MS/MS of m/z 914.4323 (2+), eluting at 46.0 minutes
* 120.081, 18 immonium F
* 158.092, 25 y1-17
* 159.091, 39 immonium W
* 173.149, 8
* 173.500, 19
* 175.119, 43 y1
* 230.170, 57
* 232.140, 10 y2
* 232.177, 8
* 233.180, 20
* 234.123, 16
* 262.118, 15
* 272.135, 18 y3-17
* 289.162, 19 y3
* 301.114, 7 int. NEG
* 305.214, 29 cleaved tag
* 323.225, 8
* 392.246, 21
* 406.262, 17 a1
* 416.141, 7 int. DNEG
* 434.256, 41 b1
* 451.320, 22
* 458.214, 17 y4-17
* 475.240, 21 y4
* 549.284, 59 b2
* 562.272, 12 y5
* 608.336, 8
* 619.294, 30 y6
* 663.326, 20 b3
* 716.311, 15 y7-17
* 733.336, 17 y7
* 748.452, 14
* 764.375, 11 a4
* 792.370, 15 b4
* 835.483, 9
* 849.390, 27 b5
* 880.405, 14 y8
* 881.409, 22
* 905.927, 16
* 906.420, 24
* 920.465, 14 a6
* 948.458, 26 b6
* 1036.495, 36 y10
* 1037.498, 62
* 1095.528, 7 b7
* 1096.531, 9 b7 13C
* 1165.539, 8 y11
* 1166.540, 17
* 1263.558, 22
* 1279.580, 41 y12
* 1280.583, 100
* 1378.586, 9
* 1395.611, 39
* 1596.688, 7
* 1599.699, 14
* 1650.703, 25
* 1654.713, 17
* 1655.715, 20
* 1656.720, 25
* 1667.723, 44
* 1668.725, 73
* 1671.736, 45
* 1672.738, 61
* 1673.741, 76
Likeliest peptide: (+304.21)-EDNEGVFNGSWGGR (0.99)
Mods: a TMTpro tag on the N-terminus
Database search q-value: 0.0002
Source protein: Alpha-aminoadipic semialdehyde dehydrogenase (Aldh7a1, Q64057)
Precursor neutral mass: 1826.850 Da
Residues the ladder does not order: none

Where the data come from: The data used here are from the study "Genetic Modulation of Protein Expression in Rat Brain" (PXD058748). The material is from Rattus norvegicus. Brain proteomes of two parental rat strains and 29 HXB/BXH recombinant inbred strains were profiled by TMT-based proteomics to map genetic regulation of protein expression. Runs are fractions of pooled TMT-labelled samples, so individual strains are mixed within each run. Experimental condition: material: whole brain. Protease for the digest: trypsin. Fragmentation was carried out by HCD, with Orbitrap Fusion as the instrument.